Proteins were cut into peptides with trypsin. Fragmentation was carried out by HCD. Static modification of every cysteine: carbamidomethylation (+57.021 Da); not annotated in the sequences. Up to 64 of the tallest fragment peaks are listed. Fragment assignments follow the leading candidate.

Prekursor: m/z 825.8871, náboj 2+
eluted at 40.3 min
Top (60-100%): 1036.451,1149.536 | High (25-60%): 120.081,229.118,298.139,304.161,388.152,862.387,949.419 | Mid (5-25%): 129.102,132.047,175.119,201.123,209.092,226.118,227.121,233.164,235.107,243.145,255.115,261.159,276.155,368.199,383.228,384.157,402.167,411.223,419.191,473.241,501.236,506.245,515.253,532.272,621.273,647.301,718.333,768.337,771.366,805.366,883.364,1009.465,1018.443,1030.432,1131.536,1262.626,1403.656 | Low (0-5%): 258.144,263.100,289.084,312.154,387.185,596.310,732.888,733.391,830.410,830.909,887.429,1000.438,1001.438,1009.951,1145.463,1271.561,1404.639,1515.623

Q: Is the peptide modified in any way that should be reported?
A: No, nothing to report.

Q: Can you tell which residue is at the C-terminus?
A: Residue: arginine (R).

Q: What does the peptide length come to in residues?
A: 15 residues in total.

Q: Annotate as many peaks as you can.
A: 175.119 y1+ | 201.123 a2+ | 229.118 b2+ | 304.161 y2+ | 387.185 int. SADL | 419.191 y3+ | 532.272 y4+ | 647.301 y5+ | 718.333 y6+ | 771.366 b7-H2O+ | 805.366 y7+ | 862.387 y8+ | 949.419 y9+ | 1018.443 y10-H2O+ | 1036.451 y10+ | 1149.536 y11+ | 1262.626 y12+ | 1404.639 y13-H2O+

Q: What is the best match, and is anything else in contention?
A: VECILSSGSADLDER
Assignment confidence: very high, 99%
Other contenders: n/a

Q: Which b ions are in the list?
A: b2.

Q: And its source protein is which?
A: Putative ankyrin repeat domain-containing protein 26-like protein (ANKRD26P1, Q6NSI1), residues 65 to 79.